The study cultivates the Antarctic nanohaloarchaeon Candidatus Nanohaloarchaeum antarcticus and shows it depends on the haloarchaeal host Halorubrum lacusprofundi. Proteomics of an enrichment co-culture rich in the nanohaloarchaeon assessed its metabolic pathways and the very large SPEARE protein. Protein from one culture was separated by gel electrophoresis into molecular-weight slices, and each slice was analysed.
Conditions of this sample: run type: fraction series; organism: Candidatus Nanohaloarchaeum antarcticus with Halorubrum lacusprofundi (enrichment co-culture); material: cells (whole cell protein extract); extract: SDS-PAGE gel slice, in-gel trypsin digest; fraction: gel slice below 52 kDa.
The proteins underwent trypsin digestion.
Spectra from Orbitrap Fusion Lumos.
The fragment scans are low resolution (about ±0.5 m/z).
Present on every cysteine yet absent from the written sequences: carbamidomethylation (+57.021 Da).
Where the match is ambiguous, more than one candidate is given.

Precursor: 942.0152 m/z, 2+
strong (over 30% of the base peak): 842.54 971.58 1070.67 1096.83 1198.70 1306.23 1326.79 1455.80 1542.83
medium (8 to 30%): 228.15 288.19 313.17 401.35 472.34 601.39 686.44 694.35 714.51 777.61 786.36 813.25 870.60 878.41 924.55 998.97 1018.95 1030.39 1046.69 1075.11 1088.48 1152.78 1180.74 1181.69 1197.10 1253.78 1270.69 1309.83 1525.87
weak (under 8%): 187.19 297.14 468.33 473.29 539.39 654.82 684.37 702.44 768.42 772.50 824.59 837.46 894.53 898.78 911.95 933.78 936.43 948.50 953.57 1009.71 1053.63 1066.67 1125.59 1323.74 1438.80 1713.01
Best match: GLGLSEQQVEQLEALLR (high, 99%)
Mods: none
Calculated monoisotopic mass: 1882.0160 Da
Error: -0.1 ppm
Cleavages seen: 14 of 16
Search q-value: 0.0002
Measured neutral mass: 1882.016 Da
Explained peaks: 228.15 [b3]; 288.19 [y2]; 313.17 [a4]; 401.35 [y3]; 472.34 [y4]; 473.29 [y4 M+1]; 539.39 [b6-H2O]; 601.39 [y5]; 654.82 [y11-H2O^2]; 714.51 [y6]; 824.59 [y7-H2O]; 842.54 [y7]; 894.53 [b9-H2O]; 953.57 [y8-H2O]; 971.58 [y8]; 1053.63 [y9-NH3]; 1070.67 [y9]; 1180.74 [y10-H2O]; 1181.69 [y10-NH3]; 1198.70 [y10]; 1309.83 [y11-NH3]; 1326.79 [y11]; 1438.80 [y12-NH3]; 1455.80 [y12]; 1525.87 [y13-NH3]; 1542.83 [y13]; 1713.01 [y15]